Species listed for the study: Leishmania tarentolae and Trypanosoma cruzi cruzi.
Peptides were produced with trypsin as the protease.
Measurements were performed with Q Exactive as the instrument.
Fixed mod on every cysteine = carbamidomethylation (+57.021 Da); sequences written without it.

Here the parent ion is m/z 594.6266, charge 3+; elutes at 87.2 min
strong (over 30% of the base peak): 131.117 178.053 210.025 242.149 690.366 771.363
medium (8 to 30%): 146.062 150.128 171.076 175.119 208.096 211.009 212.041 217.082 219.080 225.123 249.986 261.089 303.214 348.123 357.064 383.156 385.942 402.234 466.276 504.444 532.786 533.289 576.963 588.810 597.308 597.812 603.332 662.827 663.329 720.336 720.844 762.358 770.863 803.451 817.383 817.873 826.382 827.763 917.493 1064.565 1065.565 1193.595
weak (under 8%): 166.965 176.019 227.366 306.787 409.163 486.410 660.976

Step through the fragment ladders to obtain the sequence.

The precursor has m/z 594.6266 and charge 3+, which gives a neutral mass of 1780.858 Da.

y ladder, starting at 19.018 for water plus a proton, read from the C-terminus:
y1 175.119: +156.101 = R
y2 303.214: +128.095 = K
y3 466.276: +163.062 = Y
y4 603.332: +137.056 = H
y5 690.366: +87.034 = S
y6 803.451: +113.085 = L/I
y7 917.493: +114.042 = N
y8 1064.565: +147.072 = F
y9 1193.595: +129.030 = E
End of the y ladder to MH+: 588.27 = a stretch of undetermined residues

Together the steps give [588.27]EFNLSHYKR, with each open stretch written as its mass. L stands for leucine or isoleucine, which have the same mass.

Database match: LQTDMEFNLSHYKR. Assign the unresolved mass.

The gap of 588.27 is LQTDM, calculated 588.258.
Total: 1780.857 Da calculated, 1780.858 Da from the precursor.

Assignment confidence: 0.99
Ion assignments: 175.119 = y1 | 225.123 = b2-NH3 | 242.149 = b2 | 303.214 = y2 | 348.123 = int. TDM | 402.234 = y6 2+ | 466.276 = y3 | 532.786 = y8 2+ | 533.289 = y8 2+ 13C | 597.308 = y9 2+ | 603.332 = y4 | 662.827 = y10 2+ | 690.366 = y5 | 720.336 = y11 2+ | 762.358 = y12-NH3 2+ | 770.863 = y12 2+ | 803.451 = y6 | 826.382 = y13-NH3 2+ | 917.493 = y7 | 1064.565 = y8 | 1065.565 = y8 13C | 1193.595 = y9